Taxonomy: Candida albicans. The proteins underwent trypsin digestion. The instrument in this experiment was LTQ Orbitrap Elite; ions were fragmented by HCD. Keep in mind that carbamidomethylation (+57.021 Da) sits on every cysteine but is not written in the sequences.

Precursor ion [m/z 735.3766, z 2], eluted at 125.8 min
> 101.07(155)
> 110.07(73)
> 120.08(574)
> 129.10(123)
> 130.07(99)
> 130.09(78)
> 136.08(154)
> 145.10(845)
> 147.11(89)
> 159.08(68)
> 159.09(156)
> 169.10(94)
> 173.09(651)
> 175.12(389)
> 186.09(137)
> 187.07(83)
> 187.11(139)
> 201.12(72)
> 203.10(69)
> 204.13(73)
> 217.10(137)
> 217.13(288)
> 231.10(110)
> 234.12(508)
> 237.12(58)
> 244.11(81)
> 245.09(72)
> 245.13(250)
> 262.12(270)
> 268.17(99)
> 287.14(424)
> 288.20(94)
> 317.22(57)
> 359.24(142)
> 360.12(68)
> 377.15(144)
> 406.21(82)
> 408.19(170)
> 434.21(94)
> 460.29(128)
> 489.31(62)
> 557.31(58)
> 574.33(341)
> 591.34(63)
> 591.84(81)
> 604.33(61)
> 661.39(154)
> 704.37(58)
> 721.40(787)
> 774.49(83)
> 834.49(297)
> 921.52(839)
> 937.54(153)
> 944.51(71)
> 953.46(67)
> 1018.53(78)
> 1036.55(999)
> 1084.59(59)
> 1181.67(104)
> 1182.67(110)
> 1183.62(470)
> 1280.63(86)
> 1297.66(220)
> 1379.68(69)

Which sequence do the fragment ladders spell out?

The precursor ion at m/z 735.3766 carries charge 2+, so its neutral mass is 1468.739 Da.

y-ion series, C-terminus onward, starting at 19.018 (water plus a proton):
y1 175.12: +156.10 = R
y2 288.20: +113.08 = L/I
y3 359.24: +71.04 = A
y4 460.29: +101.05 = T
y5 574.33: +114.04 = N
y6 721.40: +147.07 = F
y7 834.49: +113.09 = L/I
y8 921.52: +87.03 = S
y9 1036.55: +115.03 = D
y10 1183.62: +147.07 = F
y11 1297.66: +114.04 = N
How far from the last y ion to MH+? 172.09 = a gap that may be A + T (this step gives no order)

Reading the b ions from the N-terminus, with a proton (1.007) as the start:
b2 173.09: +172.08 = a gap that may be A + T (this step gives no order)
b3 287.14: +114.05 = N
b4 434.21: +147.07 = F

So far the sequence reads {172.08}NFDSLFNTALR, with masses in place of the unread parts. Each L may be isoleucine.

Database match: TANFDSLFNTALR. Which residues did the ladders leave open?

The gap of 172.08 is TA, calculated 172.085.
The whole peptide comes to 1468.731 Da, against 1468.739 measured.

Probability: 99%
Peak assignments:
m/z 120.08: F immonium
m/z 145.10: a2
m/z 173.09: b2
m/z 175.12: y1
m/z 186.09: internal AN
m/z 201.12: internal SL
m/z 234.12: internal NF-CO
m/z 262.12: internal NF
m/z 287.14: b3
m/z 288.20: y2
m/z 359.24: y3
m/z 377.15: internal NFD
m/z 406.21: a4
m/z 434.21: b4
m/z 460.29: y4
m/z 557.31: y5-NH3
m/z 574.33: y5
m/z 704.37: y6-NH3
m/z 721.40: y6
m/z 834.49: y7
m/z 921.52: y8
m/z 1018.53: y9-H2O
m/z 1036.55: y9
m/z 1183.62: y10
m/z 1280.63: y11-NH3
m/z 1297.66: y11
Probably co-isolated: VSVPFYITATALGK (2+), giving y1 147.11, b2 187.11, y2 204.13, y3 317.22, y5 489.31, y7 661.39, y9 937.54, y11 1181.67